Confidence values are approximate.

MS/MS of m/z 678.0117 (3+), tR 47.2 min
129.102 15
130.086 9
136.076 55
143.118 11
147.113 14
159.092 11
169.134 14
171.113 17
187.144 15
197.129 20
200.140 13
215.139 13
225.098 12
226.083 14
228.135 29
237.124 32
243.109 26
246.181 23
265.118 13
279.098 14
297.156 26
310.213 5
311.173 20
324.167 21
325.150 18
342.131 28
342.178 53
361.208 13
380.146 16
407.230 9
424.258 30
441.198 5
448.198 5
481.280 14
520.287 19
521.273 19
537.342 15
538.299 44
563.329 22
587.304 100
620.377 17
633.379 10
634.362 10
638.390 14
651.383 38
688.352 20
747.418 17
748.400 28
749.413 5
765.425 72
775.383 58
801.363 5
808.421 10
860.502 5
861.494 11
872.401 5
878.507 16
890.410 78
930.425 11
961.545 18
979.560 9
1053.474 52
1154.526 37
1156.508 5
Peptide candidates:
1. QNVPVINITYDSTPEDVK, very strong, 99%
Elemental formula: C89H142N22O32
Theoretical neutral mass: 2031.0161 Da
Precursor mass error: -1.4 ppm
Share of listed intensity explained: 86%
Bond coverage: 14 of 17
Species: Homo sapiens
Residues the ladder does not order: Q1-N2, P4-V5, P14-E15
Labelled peaks: 147.113 -> y(1) | 246.181 -> y(2) | 361.208 -> y(3) | 587.304 -> y(5) | 688.352 -> y(6) | 775.383 -> y(7) | 890.410 -> y(8) | 1053.474 -> y(9) | 1154.526 -> y(10) | 243.109 -> b(2) | 342.178 -> b(3) | 538.299 -> b(5) | 651.383 -> b(6) | 765.425 -> b(7) | 878.507 -> b(8) | 979.560 -> b(9) | 129.102 -> y(1)-H2O | 130.086 -> y(1)-NH3 | 872.401 -> y(8)-H2O | 225.098 -> b(2)-H2O | 226.083 -> b(2)-NH3 | 324.167 -> b(3)-H2O | 325.150 -> b(3)-NH3 | 520.287 -> b(5)-H2O | 521.273 -> b(5)-NH3 | 634.362 -> b(6)-NH3 | 747.418 -> b(7)-H2O | 748.400 -> b(7)-NH3 | 860.502 -> b(8)-H2O | 961.545 -> b(9)-H2O | 169.134 -> int(VP-CO) | 187.144 -> int(IT-CO) | 197.129 -> int(VP) | 200.140 -> int(IN-CO) | 215.139 -> int(IT) | 228.135 -> int(IN) | 237.124 -> int(TY-CO) | 265.118 -> int(TY) | 279.098 -> int(YD) | 310.213 -> int(PVI) | 311.173 -> int(NVP) | 342.131 -> int(PED) | 380.146 -> int(TYD) | 424.258 -> int(PVIN) | 441.198 -> int(PEDV) | 537.342 -> int(PVINI) | 638.390 -> int(PVINIT) | 136.076 -> Y immonium

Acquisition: Source organism: Homo sapiens. The digesting enzyme was trypsin. The fragmentation method was HCD.